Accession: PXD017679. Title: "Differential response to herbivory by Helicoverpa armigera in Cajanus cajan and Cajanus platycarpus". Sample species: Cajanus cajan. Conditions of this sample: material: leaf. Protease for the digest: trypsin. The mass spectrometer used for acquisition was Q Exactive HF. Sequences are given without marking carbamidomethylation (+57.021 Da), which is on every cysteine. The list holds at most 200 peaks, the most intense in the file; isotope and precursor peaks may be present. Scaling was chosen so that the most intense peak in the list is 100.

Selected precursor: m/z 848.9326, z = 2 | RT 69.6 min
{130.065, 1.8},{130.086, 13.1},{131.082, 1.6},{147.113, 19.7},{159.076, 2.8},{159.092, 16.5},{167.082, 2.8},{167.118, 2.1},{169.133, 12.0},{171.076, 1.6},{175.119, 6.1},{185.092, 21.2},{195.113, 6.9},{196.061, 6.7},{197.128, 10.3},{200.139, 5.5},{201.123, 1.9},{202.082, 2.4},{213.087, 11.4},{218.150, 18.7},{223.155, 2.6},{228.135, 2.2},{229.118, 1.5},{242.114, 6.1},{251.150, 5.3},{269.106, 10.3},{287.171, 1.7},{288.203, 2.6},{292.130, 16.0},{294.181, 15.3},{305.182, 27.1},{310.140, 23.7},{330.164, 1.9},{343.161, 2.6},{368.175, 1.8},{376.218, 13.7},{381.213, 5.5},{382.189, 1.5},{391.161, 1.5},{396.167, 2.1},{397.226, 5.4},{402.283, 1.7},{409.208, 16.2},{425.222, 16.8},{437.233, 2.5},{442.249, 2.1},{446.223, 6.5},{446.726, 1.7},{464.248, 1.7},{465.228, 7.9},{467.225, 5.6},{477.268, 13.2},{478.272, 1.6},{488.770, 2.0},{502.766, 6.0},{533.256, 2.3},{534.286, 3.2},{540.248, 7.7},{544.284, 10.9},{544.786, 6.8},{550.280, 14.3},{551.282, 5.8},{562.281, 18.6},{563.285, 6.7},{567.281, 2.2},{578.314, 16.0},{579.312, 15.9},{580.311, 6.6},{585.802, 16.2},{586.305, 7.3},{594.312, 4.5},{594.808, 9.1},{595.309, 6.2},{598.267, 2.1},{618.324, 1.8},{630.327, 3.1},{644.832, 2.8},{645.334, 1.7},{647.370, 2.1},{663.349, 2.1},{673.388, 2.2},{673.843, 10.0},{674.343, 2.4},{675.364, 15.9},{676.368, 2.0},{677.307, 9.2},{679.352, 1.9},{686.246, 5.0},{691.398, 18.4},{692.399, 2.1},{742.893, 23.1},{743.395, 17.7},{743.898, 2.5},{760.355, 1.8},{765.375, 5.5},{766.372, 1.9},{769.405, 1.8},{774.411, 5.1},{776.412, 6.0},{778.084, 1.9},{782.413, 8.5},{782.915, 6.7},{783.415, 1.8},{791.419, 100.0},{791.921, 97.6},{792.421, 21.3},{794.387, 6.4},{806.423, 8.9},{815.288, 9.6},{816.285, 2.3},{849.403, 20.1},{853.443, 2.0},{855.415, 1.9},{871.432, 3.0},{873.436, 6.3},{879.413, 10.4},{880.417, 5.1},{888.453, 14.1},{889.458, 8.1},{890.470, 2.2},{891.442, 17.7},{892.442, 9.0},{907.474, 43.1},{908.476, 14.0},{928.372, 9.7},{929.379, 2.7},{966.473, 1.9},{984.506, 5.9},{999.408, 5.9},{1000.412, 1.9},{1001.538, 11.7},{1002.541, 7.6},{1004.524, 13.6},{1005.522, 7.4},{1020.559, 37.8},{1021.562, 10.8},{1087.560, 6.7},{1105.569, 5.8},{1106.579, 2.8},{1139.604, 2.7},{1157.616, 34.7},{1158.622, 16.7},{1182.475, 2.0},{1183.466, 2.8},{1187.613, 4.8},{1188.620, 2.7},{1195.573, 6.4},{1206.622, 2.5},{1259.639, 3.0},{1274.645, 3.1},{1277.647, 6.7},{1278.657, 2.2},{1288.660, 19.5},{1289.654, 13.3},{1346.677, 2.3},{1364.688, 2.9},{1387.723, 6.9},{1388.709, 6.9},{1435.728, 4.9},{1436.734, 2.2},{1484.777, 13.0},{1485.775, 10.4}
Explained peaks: y1 +K = 147.113, y2 +A = 218.150, y3 +S = 305.182, y4 +A = 376.218, y5 +T = 477.268, y6 +T = 578.314, y7 +L = 691.398, y8 +D = 806.423, y9 +T = 907.474, y10 +I = 1020.559, y11 +H = 1157.616, y12 +M = 1288.660, y12++ = 644.832, y13 +V = 1387.723, y14 +P = 1484.777, y14++ = 742.893, y15++ +P = 791.419, b2 +DP = 213.087, b3 +P = 310.140, b4 +V = 409.208, b5 +M = 540.248, b6 +H = 677.307, b8 +IT = 891.442, b8++ = 446.223, y1-NH3 = 130.086, y2-H2O = 200.139, y2-NH3 = 201.123, y3-H2O = 287.171, y7-H2O = 673.388, y11-H2O = 1139.604, y15-H2O++ = 782.413, b3-H2O = 292.130, b8-H2O = 873.436, a2 = 185.092, a4 = 381.213, internal-AS-CO = 131.082, internal-AS = 159.076, internal-PP-CO = 167.118, internal-PV-CO = 169.133, internal-PP = 195.113, internal-PV = 197.128, internal-HI-CO = 223.155, internal-DL = 229.118, internal-HI = 251.150, internal-MH = 269.106, internal-PPV = 294.181, internal-ITD = 330.164, internal-VMH = 368.175, internal-MHI = 382.189, internal-PPVM = 425.222, internal-PVMH = 465.228, internal-HITD = 467.225, internal-PPVMH = 562.281, internal-PPVMHI = 675.364, b8++ iso1 = 446.726, y5 iso1 = 478.272, internal-PPVMH iso1 = 563.285, y12++ iso1 = 645.334, internal-PPVMHI iso1 = 676.368, y7 iso1 = 692.399, y14++ iso1 = 743.395, y14++ iso2 = 743.898, y15-H2O++ iso1 = 782.915, y15-H2O++ iso2 = 783.415, y15++ iso1 = 791.921, y15++ iso2 = 792.421, b8 iso1 = 892.442, y9 iso1 = 908.476, y10 iso1 = 1021.562, y11 iso1 = 1158.622, y12 iso1 = 1289.654, y14 iso1 = 1485.775
Top candidate: DPPVMHITDLTTASAK [high]
Modifications: none
Theoretical neutral mass: 1695.8502 Da
Mass error: +0.3 ppm
Cleavages seen: 15 of 15
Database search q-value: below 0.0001
Organism: Cajanus cajan
Precursor neutral mass: 1695.851 Da